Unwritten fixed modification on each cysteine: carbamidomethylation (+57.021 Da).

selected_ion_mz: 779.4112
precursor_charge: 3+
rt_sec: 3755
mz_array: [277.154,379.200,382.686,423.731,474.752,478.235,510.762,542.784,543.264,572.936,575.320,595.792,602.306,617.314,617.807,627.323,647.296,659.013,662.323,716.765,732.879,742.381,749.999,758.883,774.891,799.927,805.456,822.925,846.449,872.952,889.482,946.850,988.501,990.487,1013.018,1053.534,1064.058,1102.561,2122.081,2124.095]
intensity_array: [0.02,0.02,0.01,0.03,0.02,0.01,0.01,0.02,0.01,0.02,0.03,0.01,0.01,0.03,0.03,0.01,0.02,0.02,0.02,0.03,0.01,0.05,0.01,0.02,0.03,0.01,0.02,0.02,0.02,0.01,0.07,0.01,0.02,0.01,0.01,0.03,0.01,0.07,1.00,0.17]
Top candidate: ITPEINAHLAQQMSNLPVMTK
Probability: 0.90
Alternatives: none
Theoretical neutral mass: 2335.2028 Da | Share of listed intensity explained: 59% | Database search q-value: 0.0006 | Protein match: ATP synthase subunit alpha (atpA, Q96550) | Position in protein: 549-569 | Species: Chlamydomonas reinhardtii | Observed mass: 2335.212 Da | Order not fixed by the main ion series: I1-T2, E4-Q12, S14-L16, P17-V18, M19-K21
Fragment annotation:
y19 2122.08
y8 889.48
y5 575.32
int(PEINAH) 662.32
b14-H2O^2 758.88
y3 379.20
y18^2 1013.02
y9^2 510.76

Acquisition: The sample originates from Chlamydomonas reinhardtii. Conditions of this sample: material: purified mitochondria; extract: immunoprecipitation eluate. Digestion: trypsin. The mass spectrometer was Q Exactive.